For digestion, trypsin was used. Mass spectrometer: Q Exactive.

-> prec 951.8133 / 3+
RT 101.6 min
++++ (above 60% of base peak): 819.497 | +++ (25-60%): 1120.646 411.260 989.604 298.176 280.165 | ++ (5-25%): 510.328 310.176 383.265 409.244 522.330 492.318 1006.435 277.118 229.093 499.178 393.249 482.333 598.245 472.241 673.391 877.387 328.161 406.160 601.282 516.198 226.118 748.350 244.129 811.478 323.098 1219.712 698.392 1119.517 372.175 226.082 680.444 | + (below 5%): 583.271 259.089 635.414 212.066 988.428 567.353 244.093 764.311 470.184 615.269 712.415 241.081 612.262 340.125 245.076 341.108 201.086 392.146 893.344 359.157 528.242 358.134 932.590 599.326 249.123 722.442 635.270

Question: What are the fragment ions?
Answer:
201.086: internal AE
226.082: internal EN-18
229.093: internal NN
244.093: internal EN
244.129: internal DK
245.076: internal DE
249.123: internal EF-28
277.118: internal EF
280.165: internal IPS-18
298.176: internal IPS
310.176: y2
328.161: internal NNV
340.125: internal ENN-18
358.134: internal ENN
359.157: internal DKD
372.175: internal EEL
392.146: internal DEF
406.160: internal EFE
409.244: y3
411.260: internal IPSL
472.241: b4
510.328: internal PSLLV
522.330: y4
583.271: b5-18
601.282: b5
635.414: y5
673.391: internal PSLLVY
722.442: y6
748.350: b6
819.497: y7
877.387: b7
932.590: y8
988.428: b8-18
989.604: y9
1006.435: b8
1119.517: b9
1120.646: y10
1219.712: y11

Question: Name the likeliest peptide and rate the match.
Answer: IDKDEFEELSAENNVMGIPSLLVYK
Estimated confidence: secure, 99%
Other candidates: none close

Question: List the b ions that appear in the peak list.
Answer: b4, b5, b6, b7, b8 and b9.